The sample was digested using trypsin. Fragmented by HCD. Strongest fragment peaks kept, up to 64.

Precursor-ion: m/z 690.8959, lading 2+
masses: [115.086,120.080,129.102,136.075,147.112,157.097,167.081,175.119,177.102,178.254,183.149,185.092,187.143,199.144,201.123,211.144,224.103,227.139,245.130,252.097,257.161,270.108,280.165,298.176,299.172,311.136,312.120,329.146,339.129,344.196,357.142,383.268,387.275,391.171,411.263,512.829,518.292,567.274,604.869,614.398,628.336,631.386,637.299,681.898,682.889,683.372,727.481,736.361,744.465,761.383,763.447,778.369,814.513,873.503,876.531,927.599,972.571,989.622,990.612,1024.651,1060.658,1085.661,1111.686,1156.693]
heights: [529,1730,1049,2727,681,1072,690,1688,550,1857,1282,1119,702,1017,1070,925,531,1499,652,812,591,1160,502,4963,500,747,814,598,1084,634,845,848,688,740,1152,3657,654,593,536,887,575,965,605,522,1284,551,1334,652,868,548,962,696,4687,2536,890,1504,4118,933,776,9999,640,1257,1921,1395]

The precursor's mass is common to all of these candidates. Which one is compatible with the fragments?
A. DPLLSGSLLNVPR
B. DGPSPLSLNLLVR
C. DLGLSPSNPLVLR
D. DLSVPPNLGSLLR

Which one? B, DGPSPLSLNLLVR.

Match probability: 0.99
Peak labels: y1 = 175.119; b3-H2O = 252.097; y2-NH3 = 257.161; b3 = 270.108; internal SPL-H2O = 280.165; internal SPL = 298.176; a4 = 329.146; b4-H2O = 339.129; b4 = 357.142; y3 = 387.275; internal PLSL = 411.263; y9²⁺ = 512.829; b6 = 567.274; y11²⁺ = 604.869; y5 = 614.398; precursor-H2O²⁺ = 681.898; y6 = 727.481; y7 = 814.513; y8 = 927.599; y9 = 1024.651; y10 = 1111.686